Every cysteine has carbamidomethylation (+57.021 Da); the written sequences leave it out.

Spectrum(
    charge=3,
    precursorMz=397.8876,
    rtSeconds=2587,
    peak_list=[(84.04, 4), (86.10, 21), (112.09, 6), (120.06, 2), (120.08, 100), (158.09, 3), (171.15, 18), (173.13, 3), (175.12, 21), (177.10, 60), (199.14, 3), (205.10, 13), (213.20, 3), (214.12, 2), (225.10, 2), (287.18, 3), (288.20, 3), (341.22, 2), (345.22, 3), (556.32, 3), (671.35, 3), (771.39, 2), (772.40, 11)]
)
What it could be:
1) GFVVTDERLR (confidence 90%)
PTMs: none
Chemical formula: C52H86N16O16
Precursor mass error: +0.2 ppm
Share of listed intensity explained: 94%
Backbone bonds with an ion: 4 of 9
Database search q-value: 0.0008
Neutral mass: 1190.641 Da
Identified fragments: 175.12 y1 | 288.20 y2 | 287.18 y4++ | 205.10 b2 | 158.09 y1-NH3 | 556.32 y4-NH3 | 671.35 y5-NH3 | 772.40 y6-NH3 | 177.10 a2 | 171.15 int VV-CO | 199.14 int VV | 84.04 immonium E-H2O | 86.10 immonium L/I | 112.09 immonium R-NH3 | 120.08 immonium F

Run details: This one is from Microbacterium sp. LEw-1055. Experimental condition: strain: Viu22. Proteins were subjected to digestion with trypsin. Instrument used: Q Exactive HF.